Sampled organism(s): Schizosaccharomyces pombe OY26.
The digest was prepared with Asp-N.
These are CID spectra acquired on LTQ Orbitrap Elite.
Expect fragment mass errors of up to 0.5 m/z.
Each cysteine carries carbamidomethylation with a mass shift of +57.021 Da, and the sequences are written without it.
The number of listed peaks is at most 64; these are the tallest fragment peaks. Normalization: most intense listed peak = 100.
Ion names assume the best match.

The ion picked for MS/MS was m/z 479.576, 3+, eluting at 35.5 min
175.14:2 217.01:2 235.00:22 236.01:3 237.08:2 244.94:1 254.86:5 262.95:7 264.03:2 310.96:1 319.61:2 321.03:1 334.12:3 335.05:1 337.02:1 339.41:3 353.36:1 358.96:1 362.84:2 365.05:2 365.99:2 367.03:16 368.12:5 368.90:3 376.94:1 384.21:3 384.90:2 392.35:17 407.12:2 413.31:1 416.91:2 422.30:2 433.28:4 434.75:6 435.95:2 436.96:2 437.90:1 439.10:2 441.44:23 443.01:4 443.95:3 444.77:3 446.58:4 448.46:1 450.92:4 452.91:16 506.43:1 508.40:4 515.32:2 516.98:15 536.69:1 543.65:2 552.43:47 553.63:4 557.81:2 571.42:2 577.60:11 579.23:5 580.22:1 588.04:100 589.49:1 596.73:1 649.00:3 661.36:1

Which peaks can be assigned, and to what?
m/z 588.04: y10²⁺
m/z 552.43: y9²⁺
m/z 441.44: y11³⁺
m/z 235.00: a2
m/z 392.35: y10³⁺
m/z 452.91: y7²⁺
m/z 516.98: y8²⁺
m/z 262.95: b2
m/z 334.12: b3
m/z 384.21: y6²⁺
m/z 515.32: b5-H2O

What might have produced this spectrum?
DFAAQHEHLRRG
Certainty: 0.99

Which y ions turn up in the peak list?
y6, y7, y8, y9, y10 and y11.